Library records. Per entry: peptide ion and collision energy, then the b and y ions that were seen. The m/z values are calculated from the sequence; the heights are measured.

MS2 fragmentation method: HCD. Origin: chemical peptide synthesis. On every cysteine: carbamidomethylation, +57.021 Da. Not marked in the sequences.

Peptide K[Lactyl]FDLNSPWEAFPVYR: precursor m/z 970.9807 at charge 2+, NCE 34
463.219 | 100 b3; 534.303 | 71 y4; 1164.584 | 68 y9
348.192 | 35 b2; 752.409 | 29 y6; 1251.616 | 28 y10
175.119 | 26 y1; 681.372 | 24 y5; 1365.659 | 22 y11
881.452 | 15 y7; 338.182 | 12 y2; 576.303 | 8 b4
1593.770 | 8 y13; 1478.743 | 7 y12; 1067.531 | 6 y8
690.346 | 4 b5; 777.378 | 4 b6; 437.251 | 4 y3

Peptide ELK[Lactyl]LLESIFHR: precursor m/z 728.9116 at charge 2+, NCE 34
1014.573 | 100 y8; 901.489 | 98 y7; 788.405 | 80 y6
443.250 | 53 b3; 659.362 | 48 y5; 175.119 | 44 y1
1214.689 | 26 y9; 459.246 | 23 y3; 312.178 | 12 y2
243.134 | 10 b2; 572.330 | 10 y4; 556.334 | 10 b4
607.848 | 6 y9++

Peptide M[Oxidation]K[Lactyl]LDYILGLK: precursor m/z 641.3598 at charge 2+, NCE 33
934.561 | 100 y8; 821.477 | 79 y7; 317.218 | 52 y3
430.302 | 45 y4; 348.159 | 43 b2; 706.450 | 30 y6
147.113 | 29 y1; 461.243 | 19 b3; 543.386 | 15 y5
1134.677 | 15 y9; 260.197 | 11 y2; 739.333 | 8 b5
576.270 | 7 b4; 852.417 | 6 b6; 567.842 | 4 y9++
1022.523 | 1 b8; 483.254 | 1 b7++

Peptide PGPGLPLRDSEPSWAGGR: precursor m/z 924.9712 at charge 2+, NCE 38
730.363 | 100 y7; 946.438 | 60 y9; 309.156 | 44 b4
1119.579 | 39 b11; 175.119 | 37 y1; 422.240 | 37 b5
155.081 | 33 b2; 903.505 | 30 b9; 1061.465 | 21 y10
714.355 | 16 y13++; 360.199 | 13 y4; 876.445 | 12 y17++
289.162 | 11 y3; 847.934 | 11 y16++; 546.278 | 9 y5
788.478 | 7 b8; 859.406 | 6 y8; 1303.664 | 6 b13
252.134 | 5 b3; 652.336 | 3 b13++; 232.140 | 2 y2
519.293 | 2 b6; 990.537 | 2 b10; 1427.703 | 2 y13

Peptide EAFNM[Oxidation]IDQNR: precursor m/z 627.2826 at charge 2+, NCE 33
201.087 | 100 b2; 175.119 | 96 y1; 532.247 | 85 y4
289.162 | 73 y2; 645.331 | 62 y5; 417.220 | 38 y3
906.410 | 24 y7; 792.367 | 24 y6; 348.155 | 13 b3
1053.478 | 8 y8; 609.234 | 7 b5; 462.198 | 6 b4
396.687 | 5 y6++

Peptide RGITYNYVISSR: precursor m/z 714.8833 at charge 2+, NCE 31
967.500 | 100 b8; 1272.658 | 95 y11; 175.119 | 92 y1
1080.584 | 79 b9; 868.431 | 68 b7; 705.368 | 64 b6
1254.648 | 46 b11; 1102.553 | 38 y9; 1167.616 | 31 b10
1001.505 | 27 y8; 349.183 | 25 y3; 434.719 | 24 b7++
724.399 | 23 y6; 484.253 | 21 b8++; 838.442 | 18 y7
1215.637 | 16 y10; 262.151 | 15 y2; 462.267 | 14 y4
591.325 | 14 b5; 561.336 | 11 y5; 327.214 | 6 b3

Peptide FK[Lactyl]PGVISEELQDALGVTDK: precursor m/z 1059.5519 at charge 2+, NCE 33
1404.685 | 100 y13; 348.192 | 98 b2; 1770.912 | 78 y17
519.277 | 66 y5; 363.187 | 55 y3; 1059.568 | 49 y10
703.398 | 44 y7; 1188.611 | 43 y11; 1517.769 | 42 y14
885.960 | 35 y17++; 946.484 | 31 y9; 632.361 | 31 y6
818.425 | 30 y8; 147.113 | 25 y1; 1317.653 | 24 y12
262.140 | 19 y2; 1673.859 | 15 y16; 601.334 | 12 b5
445.245 | 9 b3; 986.499 | 8 b18++; 502.266 | 6 b4
462.256 | 5 y4; 714.419 | 5 b6

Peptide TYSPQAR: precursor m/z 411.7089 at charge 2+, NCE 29
558.299 | 100 y5; 471.267 | 43 y4; 265.118 | 17 b2
236.137 | 14 y4++; 721.363 | 8 y6; 175.119 | 7 y1
374.215 | 5 y3; 246.156 | 3 y2; 279.653 | 2 y5++

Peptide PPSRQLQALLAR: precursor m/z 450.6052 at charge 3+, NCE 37
626.878 | 100 y11++; 175.119 | 22 y1; 543.361 | 15 y5
578.352 | 15 y10++; 359.240 | 9 y3; 912.562 | 9 y8
671.420 | 8 y6; 472.324 | 7 y4; 784.504 | 6 y7
246.156 | 5 y2; 404.227 | 2 b7++; 439.746 | 2 b8++
534.835 | 2 y9++; 878.484 | 2 b8; 438.246 | 1 b4
679.389 | 1 b6

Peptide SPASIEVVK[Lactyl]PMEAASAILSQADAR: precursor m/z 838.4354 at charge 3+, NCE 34
647.311 | 100 y6; 760.395 | 99 y7; 246.156 | 97 y2
873.479 | 77 y8; 983.541 | 76 b9; 1031.548 | 63 y10
783.425 | 62 b8; 684.356 | 43 b7; 175.119 | 41 y1
944.516 | 40 y9; 1102.585 | 34 y11; 1173.622 | 30 y12
585.288 | 29 b6; 540.800 | 26 b10++; 492.274 | 23 b9++
256.129 | 23 b3; 560.279 | 22 y5; 343.161 | 15 b4
1530.758 | 14 y15; 456.245 | 13 b5; 432.220 | 13 y4
1302.665 | 13 y13; 361.183 | 10 y3; 185.092 | 8 b2
670.842 | 8 b12++; 706.361 | 7 b13++; 1211.634 | 6 b11
606.321 | 5 b11++; 1213.633 | 5 y23++; 717.356 | 3 y14++
181.095 | 3 y3++